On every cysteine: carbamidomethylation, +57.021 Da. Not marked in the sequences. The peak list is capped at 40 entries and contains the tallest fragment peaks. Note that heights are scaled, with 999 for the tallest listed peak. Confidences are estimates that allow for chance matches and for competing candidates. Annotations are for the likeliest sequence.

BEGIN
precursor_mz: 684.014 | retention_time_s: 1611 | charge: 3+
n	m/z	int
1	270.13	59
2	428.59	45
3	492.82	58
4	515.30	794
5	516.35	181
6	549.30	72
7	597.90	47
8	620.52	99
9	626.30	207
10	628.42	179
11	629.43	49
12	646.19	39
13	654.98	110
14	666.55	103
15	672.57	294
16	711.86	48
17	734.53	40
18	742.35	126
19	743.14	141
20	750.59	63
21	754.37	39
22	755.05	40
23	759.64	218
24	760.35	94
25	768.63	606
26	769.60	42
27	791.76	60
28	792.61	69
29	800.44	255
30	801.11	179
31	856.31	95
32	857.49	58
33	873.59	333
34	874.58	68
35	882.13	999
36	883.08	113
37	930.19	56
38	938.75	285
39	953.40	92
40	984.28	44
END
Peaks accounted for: 515.30 is y4, 628.42 is y5 +L, 742.35 is y6 +N, 856.31 is y7 +N, 428.59 is y7²⁺, 984.28 is y8 +Q, 492.82 is y8²⁺, 549.30 is y9²⁺ +L, 743.14 is y13²⁺, 800.44 is y14²⁺ +D, 882.13 is y15²⁺ +Y, 953.40 is b9, 597.90 is b11²⁺ +LQ, 654.98 is b12²⁺ +N, 711.86 is b13²⁺ +N, 768.63 is b14²⁺ +L, 270.13 is b3-H2O, 759.64 is b14-H2O²⁺, 626.30 is y16³⁺ or y11-H2O²⁺, 938.75 is y16²⁺ or b17²⁺, 516.35 is y4+i, 629.43 is y5+i, 857.49 is y7+i
Suggested sequence: SSIYDSKATLQNNLPNER, probability 0.99
Elemental formula: C86H140N26O32; Theoretical neutral mass: 2049.0127 Da; Share of listed intensity explained: 73%; Bonds covered: 9 of 17; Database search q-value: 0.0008; Measured neutral mass: 2049.020 Da; Residues the ladder does not order: S1-I3, S6-T9, P15-R18

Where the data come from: Derived from Trypanosoma brucei. Sample details: material: cell lysate; treatment: affinity pull-down with TbUMSBP2 bait; extract: high-salt eluate, SDS-PAGE gel band, tryptic digest. Protein digestion was performed with trypsin. The instrument in this experiment was LTQ Orbitrap; ions were fragmented by CID. Fragment masses are of low resolution, good to about 0.5 m/z.